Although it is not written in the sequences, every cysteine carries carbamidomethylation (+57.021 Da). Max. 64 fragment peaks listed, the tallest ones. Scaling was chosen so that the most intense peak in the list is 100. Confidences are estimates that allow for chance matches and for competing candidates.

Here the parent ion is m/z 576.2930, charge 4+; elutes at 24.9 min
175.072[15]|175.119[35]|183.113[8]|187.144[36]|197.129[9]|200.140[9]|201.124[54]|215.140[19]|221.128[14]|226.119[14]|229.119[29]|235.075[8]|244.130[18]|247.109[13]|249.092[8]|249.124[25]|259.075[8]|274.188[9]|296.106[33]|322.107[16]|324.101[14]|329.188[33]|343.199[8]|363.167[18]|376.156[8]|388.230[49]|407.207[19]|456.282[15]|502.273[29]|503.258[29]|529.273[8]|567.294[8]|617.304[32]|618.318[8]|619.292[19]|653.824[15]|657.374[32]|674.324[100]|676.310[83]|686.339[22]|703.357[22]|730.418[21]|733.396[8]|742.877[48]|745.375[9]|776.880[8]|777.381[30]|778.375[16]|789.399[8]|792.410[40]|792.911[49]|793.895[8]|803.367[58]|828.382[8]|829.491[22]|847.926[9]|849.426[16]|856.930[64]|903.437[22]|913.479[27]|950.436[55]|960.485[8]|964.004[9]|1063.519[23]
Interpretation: VEM[Oxidation]TLEVLNEREADERPAGK
Reliability: 90%
PTMs: oxidation on M3 | Calculated monoisotopic mass: 2301.1271 Da | Protein: Myoferlin (Myof, Q69ZN7) | Position in protein: 1953-1972 | Measured neutral mass: 2301.143 Da | Residues whose order the peaks leave open: V1-E2, N9-D14, E15-K20
Explained peaks: y15^2 (856.930); a2 (201.124); y14^2 isotope (792.911); y13^2 (742.877); y14^2 (792.410); y6^2 (329.188); y6 (657.374); b2 (229.119); y16^2 (913.479); y12^2 (686.339); internal PAG (226.119); y15-18^2 (847.926); y17^2 (964.004); b3 (376.156)

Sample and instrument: The sample analysed here came from Mus musculus. Recorded for this sample: strain: GAN-KP gastric cancer cells; material: extracellular vesicles from conditioned medium. Protein digestion was performed with trypsin. Data acquired on Q Exactive.